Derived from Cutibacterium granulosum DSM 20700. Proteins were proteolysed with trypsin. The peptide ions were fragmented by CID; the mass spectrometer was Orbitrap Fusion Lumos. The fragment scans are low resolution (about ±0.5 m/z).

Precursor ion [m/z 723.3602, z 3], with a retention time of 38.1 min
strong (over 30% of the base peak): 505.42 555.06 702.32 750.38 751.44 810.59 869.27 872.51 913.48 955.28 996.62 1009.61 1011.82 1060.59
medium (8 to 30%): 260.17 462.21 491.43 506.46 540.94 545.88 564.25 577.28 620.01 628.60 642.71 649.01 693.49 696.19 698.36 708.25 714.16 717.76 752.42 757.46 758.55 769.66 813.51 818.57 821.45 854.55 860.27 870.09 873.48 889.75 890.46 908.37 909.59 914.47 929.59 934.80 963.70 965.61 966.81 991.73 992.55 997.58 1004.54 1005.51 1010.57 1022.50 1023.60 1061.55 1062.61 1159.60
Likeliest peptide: AFSRPVVDHVM(+15.99)TNYSGMLK - 0.70; alternatively AFSRPVVDHVMTNYSGM(+15.99)LK - 0.25
Localization is not certain.
Observed mass: 2167.059 Da
Peak identities (first sequence): 260.17 [y2]; 698.36 [y6]; 913.48 [y8]; 1060.59 [y9]; 1159.60 [y10]; 649.01 [y11^2+]; 462.21 [b4]; 757.46 [b7]; 872.51 [b8]; 1009.61 [b9]; 505.42 [b9^2+]; 555.06 [b10^2+]; 628.60 [b11^2+]; 889.75 [b16^2+]; 955.28 [b17^2+]; 1011.82 [b18^2+]; 717.76 [precursor-18^3+]; 873.48 [b8 13C]; 914.47 [y8 13C]; 1010.57 [b9 13C]; 1061.55 [y9 13C]